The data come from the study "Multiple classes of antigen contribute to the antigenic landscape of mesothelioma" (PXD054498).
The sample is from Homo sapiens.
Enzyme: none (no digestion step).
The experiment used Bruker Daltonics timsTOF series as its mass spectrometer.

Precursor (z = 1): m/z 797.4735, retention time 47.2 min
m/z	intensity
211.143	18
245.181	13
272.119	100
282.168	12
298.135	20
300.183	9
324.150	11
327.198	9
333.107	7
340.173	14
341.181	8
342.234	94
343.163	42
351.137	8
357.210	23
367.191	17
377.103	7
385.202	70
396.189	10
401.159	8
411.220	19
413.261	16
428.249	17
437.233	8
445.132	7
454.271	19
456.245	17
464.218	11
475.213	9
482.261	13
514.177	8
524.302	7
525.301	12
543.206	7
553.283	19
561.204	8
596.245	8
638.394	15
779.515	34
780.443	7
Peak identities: {"y2 +LI": 245.181, "y3 +P": 342.234, "y4 +A": 413.261, "b3 +GDV": 272.119, "b4 +I": 385.202, "b5 +A": 456.245, "b6 +P": 553.283, "b4-18": 367.191, "a4": 357.210, "a5": 428.249, "a6": 525.301, "precursor-17": 780.443, "int. PL": 211.143}
Suggested sequence: GDVIAPLI 0.60; or AEALAPLL 0.30
More than one peptide fits the precursor and some of the fragments.
Measured neutral mass: 796.466 Da